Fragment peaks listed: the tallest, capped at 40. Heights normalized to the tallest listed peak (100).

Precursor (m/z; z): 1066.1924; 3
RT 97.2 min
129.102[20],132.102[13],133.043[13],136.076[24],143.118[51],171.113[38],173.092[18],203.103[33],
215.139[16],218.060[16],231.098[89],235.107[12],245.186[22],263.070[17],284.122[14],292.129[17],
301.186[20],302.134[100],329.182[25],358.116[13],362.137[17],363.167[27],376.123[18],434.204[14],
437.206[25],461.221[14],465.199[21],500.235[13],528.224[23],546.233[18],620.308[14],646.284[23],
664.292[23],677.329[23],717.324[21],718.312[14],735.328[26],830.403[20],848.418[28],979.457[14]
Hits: {"TEAYQAALMENPSLIKDAVVM(ox)DLGC(cam)GTGIL": "moderate, 80%", "TEAYQAALM(ox)ENPSLIKDAVVMDLGC(cam)GTGIL": "very low, 5%"}
Too few site-determining ions to place the modification firmly.
Measured neutral mass: 3195.555 Da
Assigned peaks, taking the likeliest candidate:
129.102[20] "unassigned",132.102[13] "y1",133.043[13] "imm. C(cam)",136.076[24] "imm. Y",143.118[51] "int AV-CO",171.113[38] "int AV",173.092[18] "unassigned",203.103[33] "a2",
215.139[16] "unassigned",218.060[16] "int GC(cam)",231.098[89] "b2",235.107[12] "int AY",245.186[22] "y2",263.070[17] "int M(ox)D",284.122[14] "b3-H2O",292.129[17] "int YQ",
301.186[20] "unassigned",302.134[100] "b3",329.182[25] "int GTGI",358.116[13] "unassigned",362.137[17] "int VM(ox)D",363.167[27] "int AYQ",376.123[18] "unassigned",434.204[14] "int AYQA",
437.206[25] "a4",461.221[14] "unassigned",465.199[21] "b4",500.235[13] "unassigned",528.224[23] "unassigned",546.233[18] "unassigned",620.308[14] "y6",646.284[23] "b6-H2O",
664.292[23] "b6",677.329[23] "y7",717.324[21] "b7-H2O",718.312[14] "b7-NH3",735.328[26] "b7",830.403[20] "b8-H2O",848.418[28] "b8",979.457[14] "b9"

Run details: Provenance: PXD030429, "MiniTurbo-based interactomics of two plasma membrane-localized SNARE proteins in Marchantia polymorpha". The sample under study is from Marchantia polymorpha. Digestion enzyme: trypsin. Run on Q Exactive, fragmented with HCD.